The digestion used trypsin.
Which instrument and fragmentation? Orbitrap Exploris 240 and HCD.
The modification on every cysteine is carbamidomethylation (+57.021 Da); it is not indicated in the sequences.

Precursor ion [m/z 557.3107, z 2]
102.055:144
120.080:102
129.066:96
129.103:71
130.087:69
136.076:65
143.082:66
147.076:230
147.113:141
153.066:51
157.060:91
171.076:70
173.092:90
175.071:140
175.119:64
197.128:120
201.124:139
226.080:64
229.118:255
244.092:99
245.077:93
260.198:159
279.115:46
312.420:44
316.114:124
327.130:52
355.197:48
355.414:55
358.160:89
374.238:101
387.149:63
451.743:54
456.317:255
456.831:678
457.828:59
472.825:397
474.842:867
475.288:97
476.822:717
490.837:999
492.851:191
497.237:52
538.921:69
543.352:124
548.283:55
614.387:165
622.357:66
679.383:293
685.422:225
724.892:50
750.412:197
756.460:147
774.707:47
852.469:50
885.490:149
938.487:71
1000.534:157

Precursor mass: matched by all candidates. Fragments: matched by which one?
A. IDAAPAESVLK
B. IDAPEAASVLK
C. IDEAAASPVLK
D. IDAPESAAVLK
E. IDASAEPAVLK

Answer C: IDEAAASPVLK.

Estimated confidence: firm
Fragment ions: 147.11 y1, 260.20 y2, 456.32 y4, 543.35 y5, 614.39 y6, 685.42 y7, 756.46 y8, 1000.53 y10, 229.12 b2, 358.16 b3, 129.10 y1-H2O, 130.09 y1-NH3, 201.12 a2, 316.11 int(DEA), 355.20 int(ASPV), 387.15 int(DEAA), 102.06 E immonium